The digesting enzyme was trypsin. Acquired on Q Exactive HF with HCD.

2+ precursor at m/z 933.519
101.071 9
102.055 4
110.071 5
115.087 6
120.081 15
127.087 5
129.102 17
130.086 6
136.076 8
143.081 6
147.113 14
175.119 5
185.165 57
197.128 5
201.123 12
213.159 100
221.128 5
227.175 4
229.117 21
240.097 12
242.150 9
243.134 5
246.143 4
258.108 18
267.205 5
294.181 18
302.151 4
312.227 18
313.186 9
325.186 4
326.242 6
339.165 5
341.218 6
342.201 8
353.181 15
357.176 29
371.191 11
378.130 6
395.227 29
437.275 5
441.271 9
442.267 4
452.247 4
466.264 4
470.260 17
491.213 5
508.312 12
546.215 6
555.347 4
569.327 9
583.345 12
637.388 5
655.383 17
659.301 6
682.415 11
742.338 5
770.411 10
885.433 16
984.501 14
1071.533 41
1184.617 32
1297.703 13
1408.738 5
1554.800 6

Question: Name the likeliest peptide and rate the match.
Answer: VLVEQLLSVDDFLTFK (0.99)

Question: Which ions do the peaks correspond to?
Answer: 101.071 immonium Q; 102.055 immonium E; 120.081 immonium F; 129.102 y1-18; 130.086 y1-17; 147.113 y1; 185.165 a2; 201.123 internal LS; 213.159 b2; 227.175 internal LL; 229.117 internal VE; 240.097 internal EQ-18; 242.150 internal QL; 258.108 internal EQ; 294.181 y2; 312.227 b3; 339.165 internal VEQ-18; 342.201 internal LVE; 353.181 internal EQL-18; 357.176 internal VEQ; 371.191 internal EQL; 378.130 internal DDF; 395.227 y3; 441.271 b4; 442.267 internal QLLS; 470.260 internal LVEQ; 491.213 internal DDFL; 508.312 y4; 569.327 b5; 655.383 y5; 682.415 b6; 770.411 y6; 885.433 y7; 984.501 y8; 1071.533 y9; 1184.617 y10; 1297.703 y11; 1408.738 y12-17; 1554.800 y13

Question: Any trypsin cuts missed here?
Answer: No.

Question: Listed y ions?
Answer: y1, y2, y3, y4, y5, y6, y7, y8, y9, y10, y11 and y13.

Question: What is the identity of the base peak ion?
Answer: The ion b2 accounts for m/z 213.159: the first 2 residues (VL), charge 1+.